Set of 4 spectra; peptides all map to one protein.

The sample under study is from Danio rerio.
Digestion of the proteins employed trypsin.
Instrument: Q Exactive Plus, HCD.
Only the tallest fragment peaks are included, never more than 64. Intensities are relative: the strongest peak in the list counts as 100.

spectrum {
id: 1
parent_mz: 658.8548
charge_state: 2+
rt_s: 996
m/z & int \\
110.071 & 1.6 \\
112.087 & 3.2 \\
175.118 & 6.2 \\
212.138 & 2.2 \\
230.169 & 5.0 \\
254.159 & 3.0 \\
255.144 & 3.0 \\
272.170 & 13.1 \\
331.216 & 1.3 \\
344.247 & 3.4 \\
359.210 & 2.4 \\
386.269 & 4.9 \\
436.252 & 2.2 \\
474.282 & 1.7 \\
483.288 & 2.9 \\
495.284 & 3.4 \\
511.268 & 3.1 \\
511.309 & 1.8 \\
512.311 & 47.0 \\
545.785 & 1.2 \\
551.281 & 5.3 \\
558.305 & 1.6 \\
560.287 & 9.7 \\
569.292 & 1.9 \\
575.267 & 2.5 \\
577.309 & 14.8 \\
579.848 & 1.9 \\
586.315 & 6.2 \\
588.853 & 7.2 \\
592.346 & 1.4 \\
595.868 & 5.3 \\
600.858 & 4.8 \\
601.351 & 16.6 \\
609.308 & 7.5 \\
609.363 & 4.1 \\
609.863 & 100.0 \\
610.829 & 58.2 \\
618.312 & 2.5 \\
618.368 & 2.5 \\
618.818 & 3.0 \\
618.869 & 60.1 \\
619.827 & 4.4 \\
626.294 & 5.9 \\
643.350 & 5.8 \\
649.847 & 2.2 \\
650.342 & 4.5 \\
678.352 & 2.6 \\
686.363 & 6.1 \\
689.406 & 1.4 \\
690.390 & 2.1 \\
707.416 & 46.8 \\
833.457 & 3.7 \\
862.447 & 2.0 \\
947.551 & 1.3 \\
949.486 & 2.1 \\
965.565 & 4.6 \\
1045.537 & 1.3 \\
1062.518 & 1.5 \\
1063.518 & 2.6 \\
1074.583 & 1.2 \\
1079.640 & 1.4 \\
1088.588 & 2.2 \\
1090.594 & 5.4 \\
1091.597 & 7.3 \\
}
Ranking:
1. [+229.1629]-RGS[+79.9663]PPLQPR - 99%
Peak identities: y1+ 175.12, y2+ 272.17, y6+ 707.42, b1+ 386.27, b7+ 1045.54, y2-H2O+ 254.16, y2-NH3+ 255.14, y6-NH3+ 690.39, y8-H3PO4+ 833.46, b3-H3PO4+ 512.31, b4-H3PO4+ 609.36, b7-H3PO4+ 947.55, b7-H3PO4++ 474.28, p-H3PO4++ 609.86, p-H2O++ 649.85, p-NH3++ 650.34, internal PPLQ 436.25, imm R-NH3 112.09, cleaved tag 230.17

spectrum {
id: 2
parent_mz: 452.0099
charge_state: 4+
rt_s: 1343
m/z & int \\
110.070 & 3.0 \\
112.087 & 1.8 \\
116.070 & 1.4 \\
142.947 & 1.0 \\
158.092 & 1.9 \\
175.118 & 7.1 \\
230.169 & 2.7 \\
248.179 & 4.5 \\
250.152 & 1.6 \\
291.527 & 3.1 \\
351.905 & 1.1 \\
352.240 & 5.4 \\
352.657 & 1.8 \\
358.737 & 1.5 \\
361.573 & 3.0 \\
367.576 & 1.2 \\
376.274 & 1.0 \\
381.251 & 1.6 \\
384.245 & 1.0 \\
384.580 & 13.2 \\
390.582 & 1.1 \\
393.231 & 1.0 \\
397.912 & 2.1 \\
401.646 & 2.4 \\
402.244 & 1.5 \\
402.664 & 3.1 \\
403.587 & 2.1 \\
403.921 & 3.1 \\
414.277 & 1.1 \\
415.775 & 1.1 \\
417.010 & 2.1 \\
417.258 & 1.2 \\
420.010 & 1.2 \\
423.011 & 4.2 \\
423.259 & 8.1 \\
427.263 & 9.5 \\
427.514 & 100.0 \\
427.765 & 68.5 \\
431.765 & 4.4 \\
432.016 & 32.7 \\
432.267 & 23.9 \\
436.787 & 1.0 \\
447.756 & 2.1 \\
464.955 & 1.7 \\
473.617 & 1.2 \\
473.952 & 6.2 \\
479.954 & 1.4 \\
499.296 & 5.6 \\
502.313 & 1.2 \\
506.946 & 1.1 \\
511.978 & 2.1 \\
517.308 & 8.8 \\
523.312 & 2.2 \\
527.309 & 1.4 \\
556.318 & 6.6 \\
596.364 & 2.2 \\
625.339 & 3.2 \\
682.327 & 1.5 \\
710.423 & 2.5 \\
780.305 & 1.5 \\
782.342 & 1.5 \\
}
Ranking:
1. [+229.1629]-EK[+229.1629]RPLS[+79.9663]GPNIR - 99%
Peak identities: y1+ 175.12, y3+ 402.24, y4+ 499.30, y4++ 250.15, y5+ 556.32, b2++ 358.74, b3++ 436.79, b3+++ 291.53, b5+++ 361.57, y1-NH3+ 158.09, y6-H3PO4+ 625.34, b9-H3PO4++ 710.42, p-H3PO4++++ 427.51, p-NH3++++ 447.76, imm R-NH3 112.09, cleaved tag 230.17, p-H3PO4++++ isotope 427.77

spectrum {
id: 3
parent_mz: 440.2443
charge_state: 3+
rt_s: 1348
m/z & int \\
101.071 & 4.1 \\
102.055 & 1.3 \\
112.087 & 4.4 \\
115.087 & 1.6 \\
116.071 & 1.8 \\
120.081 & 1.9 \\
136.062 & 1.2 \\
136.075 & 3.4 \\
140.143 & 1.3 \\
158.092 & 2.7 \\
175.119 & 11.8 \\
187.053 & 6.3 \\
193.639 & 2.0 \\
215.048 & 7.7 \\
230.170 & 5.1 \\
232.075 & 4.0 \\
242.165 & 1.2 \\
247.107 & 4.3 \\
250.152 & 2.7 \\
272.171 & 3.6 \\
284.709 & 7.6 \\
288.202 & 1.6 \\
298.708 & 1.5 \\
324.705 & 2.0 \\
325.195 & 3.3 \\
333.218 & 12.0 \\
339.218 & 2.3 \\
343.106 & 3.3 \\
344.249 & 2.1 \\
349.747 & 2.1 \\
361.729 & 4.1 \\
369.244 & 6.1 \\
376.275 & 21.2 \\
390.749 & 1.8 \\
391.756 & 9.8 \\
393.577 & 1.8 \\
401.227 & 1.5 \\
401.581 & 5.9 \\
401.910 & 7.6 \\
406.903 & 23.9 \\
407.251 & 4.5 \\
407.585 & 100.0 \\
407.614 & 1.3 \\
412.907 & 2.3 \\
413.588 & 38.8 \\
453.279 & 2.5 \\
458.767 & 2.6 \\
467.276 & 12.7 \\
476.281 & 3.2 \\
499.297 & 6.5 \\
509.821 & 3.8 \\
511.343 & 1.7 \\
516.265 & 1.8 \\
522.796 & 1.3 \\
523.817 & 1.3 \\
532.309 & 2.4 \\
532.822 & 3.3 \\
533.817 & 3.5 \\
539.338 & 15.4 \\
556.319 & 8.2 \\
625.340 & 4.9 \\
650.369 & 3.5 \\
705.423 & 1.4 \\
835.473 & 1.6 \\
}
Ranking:
1. [+229.1629]-RPLS[+79.9663]GPNIR - 99%
Peak identities: y1+ 175.12, y2+ 288.20, y4+ 499.30, y4++ 250.15, y5+ 556.32, b1++ 193.64, b2++ 242.17, b3++ 298.71, b7++ 516.27, y1-NH3+ 158.09, y6-H3PO4+ 625.34, y8-H3PO4+ 835.47, b4-H3PO4++ 333.22, b5-H3PO4++ 361.73, b7-H3PO4++ 467.28, b8-H3PO4++ 523.82, p-H3PO4+++ 407.59, imm R-NH3 112.09, cleaved tag 230.17

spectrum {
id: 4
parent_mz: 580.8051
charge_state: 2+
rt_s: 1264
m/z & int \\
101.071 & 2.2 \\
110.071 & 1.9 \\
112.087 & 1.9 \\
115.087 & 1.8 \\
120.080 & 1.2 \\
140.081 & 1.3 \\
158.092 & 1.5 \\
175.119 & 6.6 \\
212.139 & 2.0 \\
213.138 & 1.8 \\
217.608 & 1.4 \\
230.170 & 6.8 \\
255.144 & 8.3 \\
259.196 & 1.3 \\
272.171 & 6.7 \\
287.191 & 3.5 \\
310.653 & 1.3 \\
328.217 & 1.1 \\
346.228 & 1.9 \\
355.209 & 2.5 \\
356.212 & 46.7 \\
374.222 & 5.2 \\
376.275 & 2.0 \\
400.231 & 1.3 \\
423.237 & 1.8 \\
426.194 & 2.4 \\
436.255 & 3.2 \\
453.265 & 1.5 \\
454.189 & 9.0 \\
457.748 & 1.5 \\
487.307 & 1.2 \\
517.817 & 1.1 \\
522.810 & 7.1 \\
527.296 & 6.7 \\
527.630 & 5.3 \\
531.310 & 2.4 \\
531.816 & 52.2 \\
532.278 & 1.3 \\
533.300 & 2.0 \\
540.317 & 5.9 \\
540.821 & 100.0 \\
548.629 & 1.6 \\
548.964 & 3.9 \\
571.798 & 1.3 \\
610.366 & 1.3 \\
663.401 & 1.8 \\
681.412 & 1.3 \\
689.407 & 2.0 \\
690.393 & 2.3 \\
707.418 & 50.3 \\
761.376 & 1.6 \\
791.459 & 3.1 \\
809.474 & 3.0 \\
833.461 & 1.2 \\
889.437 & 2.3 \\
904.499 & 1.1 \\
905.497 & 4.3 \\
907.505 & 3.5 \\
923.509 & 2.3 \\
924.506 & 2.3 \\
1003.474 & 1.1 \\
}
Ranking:
1. [+229.1629]-GS[+79.9663]PPLQPR - 99%
Peak identities: y1+ 175.12, y2+ 272.17, y3+ 400.23, y5+ 610.37, y6+ 707.42, b1+ 287.19, b2+ 454.19, b5+ 761.38, b6+ 889.44, y1-NH3+ 158.09, y2-NH3+ 255.14, y6-NH3+ 690.39, b2-H3PO4+ 356.21, b3-H3PO4+ 453.27, b5-H3PO4+ 663.40, b6-H3PO4+ 791.46, a1+ 259.20, a2+ 426.19, p-H3PO4++ 531.82, p-H2O++ 571.80, internal PPLQ 436.26, imm Q 101.07, imm R-NH3 112.09, cleaved tag 230.17

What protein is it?
non-specific serine/threonine protein kinase (pak4, F1QZR2).

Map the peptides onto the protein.
RGSPPLQPR (101-109), GSPPLQPR (102-109), EKRPLSGPNIR (234-244), RPLSGPNIR (236-244).

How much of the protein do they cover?
In residues: 20 of 664, or 3%.